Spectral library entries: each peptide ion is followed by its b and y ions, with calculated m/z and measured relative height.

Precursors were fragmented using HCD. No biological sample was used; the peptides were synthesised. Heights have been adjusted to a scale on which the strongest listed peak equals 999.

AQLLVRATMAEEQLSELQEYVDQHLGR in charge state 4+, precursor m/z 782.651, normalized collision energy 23
(175.119, 31) = y1
(200.103, 663) = b2
(232.140, 106) = y2
(305.675, 14) = y5^2
(313.187, 261) = b3
(341.224, 14) = b6^2
(345.224, 59) = y3
(363.188, 17) = y6^2
(376.742, 7) = b7^2
(412.722, 21) = y7^2
(426.271, 79) = b4
(427.266, 65) = b8^2
(453.233, 7) = y11^3
(482.283, 59) = y4
(492.787, 60) = b9^2
(494.254, 44) = y8^2
(525.258, 10) = y13^3
(525.340, 34) = b5
(528.305, 78) = b10^2
(558.775, 56) = y9^2
(562.953, 23) = y14^3
(592.826, 136) = b11^2
(605.639, 37) = y15^3
(610.342, 76) = y5
(622.805, 129) = y10^2
(648.653, 21) = y16^3
(657.348, 146) = b12^2
(679.347, 210) = y11^2
(681.441, 27) = b6
(691.668, 9) = y17^3
(715.347, 22) = y18^3
(721.377, 206) = b13^2
(725.369, 126) = y6
(743.868, 182) = y12^2
(752.478, 30) = b7
(759.027, 10) = y19^3
(777.919, 141) = b14^2
(787.384, 999) = y13^2
(816.388, 6) = y21^3
(821.435, 32) = b15^2
(824.437, 75) = y7
(843.926, 493) = y14^2
(853.525, 91) = b8
(868.422, 50) = y22^3
(885.956, 10) = b16^2
(901.445, 168) = y23^3
(907.955, 241) = y15^2
(928.460, 13) = b24^3
(939.140, 295) = y24^3
(942.498, 15) = b17^2
(972.477, 227) = y16^2
(976.834, 627) = y25^3
(984.566, 116) = b9
(987.501, 97) = y8
(1036.998, 99) = y17^2
(1055.603, 109) = b10
(1072.516, 82) = y18^2
(1116.543, 70) = y9
(1138.037, 30) = y19^2
(1184.646, 98) = b11
(1244.602, 48) = y10
(1313.688, 57) = b12
(1357.686, 15) = y11
(1441.747, 24) = b13
(1486.729, 7) = y12
(1573.760, 14) = y13

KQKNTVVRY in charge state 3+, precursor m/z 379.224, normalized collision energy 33
(182.081, 112) = y1
(257.161, 97) = b2
(319.187, 70) = y5^2
(338.182, 159) = y2
(437.251, 999) = y3
(536.319, 372) = y4
(637.367, 255) = y5
(751.410, 95) = y6

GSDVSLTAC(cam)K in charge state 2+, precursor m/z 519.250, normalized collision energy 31
(145.061, 106) = b2
(147.113, 339) = y1
(260.088, 325) = b3
(307.143, 131) = y2
(359.156, 72) = b4
(378.181, 95) = y3
(446.188, 46) = b5
(479.228, 290) = y4
(592.312, 252) = y5
(679.344, 999) = y6
(778.413, 209) = y7
(893.440, 138) = y8

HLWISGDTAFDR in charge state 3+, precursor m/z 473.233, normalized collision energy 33
(175.119, 394) = y1
(219.111, 45) = y3^2
(251.150, 484) = b2
(254.629, 17) = y4^2
(290.146, 131) = y2
(305.153, 14) = y5^2
(319.176, 47) = b5^2
(437.214, 999) = y3
(455.725, 20) = b8^2
(491.235, 11) = y9^2
(508.251, 462) = y4
(550.314, 270) = b4
(609.299, 299) = y5
(637.346, 59) = b5
(694.367, 49) = b6
(724.326, 78) = y6
(781.348, 126) = y7
(809.394, 133) = b7
(868.380, 63) = y8
(910.442, 25) = b8

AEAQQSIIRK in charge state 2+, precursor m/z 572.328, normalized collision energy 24
(147.113, 58) = y1
(201.087, 324) = b2
(272.124, 132) = b3
(303.214, 204) = y2
(400.183, 72) = b4
(416.298, 55) = y3
(436.769, 142) = y7^2
(472.288, 999) = y8^2
(499.275, 141) = b9^2
(528.241, 76) = b5
(536.809, 143) = y9^2
(615.273, 35) = b6
(616.414, 319) = y5
(744.473, 369) = y6
(872.531, 190) = y7
(943.568, 216) = y8

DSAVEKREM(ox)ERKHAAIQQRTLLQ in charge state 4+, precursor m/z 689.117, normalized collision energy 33
(147.076, 999) = y1
(203.066, 153) = b2
(260.160, 201) = y2
(274.103, 80) = b3
(373.172, 33) = b4
(561.946, 31) = b14^3
(585.625, 106) = b15^3
(623.320, 154) = b16^3
(630.393, 72) = y5
(639.867, 18) = y11^2
(666.006, 53) = b17^3
(708.692, 39) = b18^3
(751.418, 110) = y18^3
(758.452, 235) = y6
(760.726, 51) = b19^3
(794.408, 277) = b20^3
(794.432, 277) = y19^3
(827.455, 174) = y20^3
(832.103, 635) = b21^3
(851.134, 234) = y21^3
(869.798, 592) = b22^3
(877.934, 92) = b15^2
(886.510, 272) = y7
(934.476, 45) = b16^2
(999.595, 62) = y8
(1070.632, 24) = y9

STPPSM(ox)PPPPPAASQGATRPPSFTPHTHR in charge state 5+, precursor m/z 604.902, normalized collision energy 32
(175.119, 179) = y1
(189.087, 270) = b2
(324.172, 87) = y5^2
(413.226, 44) = y3
(550.284, 61) = y4
(563.957, 59) = y15^3
(588.799, 60) = y10^2
(592.968, 97) = y16^3
(616.647, 31) = y17^3
(617.260, 139) = b6
(640.326, 67) = y18^3
(647.337, 150) = y5
(666.850, 37) = y11^2
(672.677, 770) = y19^3
(705.028, 999) = y20^3
(714.313, 85) = b7
(717.373, 114) = y12^2
(737.379, 216) = y21^3
(748.385, 30) = y6
(752.892, 137) = y13^2
(769.730, 59) = y22^3
(781.403, 746) = y14^2
(802.081, 36) = y23^3
(845.432, 290) = y15^2
(888.948, 445) = y16^2
(924.467, 450) = y17^2
(959.985, 243) = y18^2
(1008.512, 393) = y19^2
(1057.038, 89) = y20^2
(1176.591, 82) = y10

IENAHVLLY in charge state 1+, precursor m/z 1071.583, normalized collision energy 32
(243.134, 20) = b2
(357.177, 109) = b3
(428.214, 103) = b4
(565.273, 901) = b5
(644.377, 64) = y5
(664.341, 999) = b6
(777.425, 487) = b7
(890.509, 214) = b8

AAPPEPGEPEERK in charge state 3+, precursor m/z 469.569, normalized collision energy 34
(143.081, 194) = b2
(147.113, 13) = y1
(152.111, 38) = y2^2
(216.632, 9) = y3^2
(303.214, 94) = y2
(329.680, 999) = y5^2
(394.201, 9) = y6^2
(422.712, 39) = y7^2
(432.257, 304) = y3
(471.238, 740) = y8^2
(535.759, 16) = y9^2
(561.299, 341) = y4
(584.286, 183) = y10^2
(632.812, 440) = y11^2
(658.352, 920) = y5
(787.394, 41) = y6
(844.416, 105) = y7
(941.469, 677) = y8
(1070.511, 60) = y9
(1167.564, 75) = y10

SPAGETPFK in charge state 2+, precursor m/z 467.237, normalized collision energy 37
(147.113, 218) = y1
(185.092, 397) = b2
(256.129, 71) = b3
(294.181, 205) = y2
(313.151, 26) = b4
(391.234, 999) = y3
(423.721, 173) = y8^2
(442.193, 16) = b5
(492.282, 245) = y4
(543.241, 24) = b6
(621.324, 28) = y5
(678.346, 389) = y6
(749.383, 632) = y7
(846.436, 30) = y8